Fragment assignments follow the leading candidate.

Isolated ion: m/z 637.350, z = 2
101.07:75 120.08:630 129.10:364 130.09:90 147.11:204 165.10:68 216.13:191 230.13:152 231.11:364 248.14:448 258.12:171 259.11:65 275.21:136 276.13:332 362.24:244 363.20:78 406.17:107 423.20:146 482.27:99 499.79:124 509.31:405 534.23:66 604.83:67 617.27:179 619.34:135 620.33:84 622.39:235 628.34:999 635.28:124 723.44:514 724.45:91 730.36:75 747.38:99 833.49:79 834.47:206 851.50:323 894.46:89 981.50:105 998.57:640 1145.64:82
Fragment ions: {"147.11": "y1", "275.21": "y2", "362.24": "y3", "509.31": "y4", "622.39": "y5", "723.44": "y6", "851.50": "y7", "998.57": "y8", "499.79": "y8++", "1145.64": "y9", "276.13": "b2", "423.20": "b3", "129.10": "y1-H2O", "130.09": "y1-NH3", "833.49": "y7-H2O", "834.47": "y7-NH3", "258.12": "b2-H2O", "259.11": "b2-NH3", "406.17": "b3-NH3", "534.23": "b4-NH3", "635.28": "b5-NH3", "747.38": "b6-H2O", "894.46": "b7-H2O", "101.07": "a1", "248.14": "a2", "628.34": "prec-H2O++", "216.13": "int. SK", "363.20": "int. FSK", "120.08": "imm F"}
Candidate: QFFQTIFSKK (0.99)
PTMs: none
Bond coverage: 9 of 9
Order not shown by the fragments: none

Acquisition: The spectra were recorded with HCD fragmentation. Sample: chemically synthesised peptides.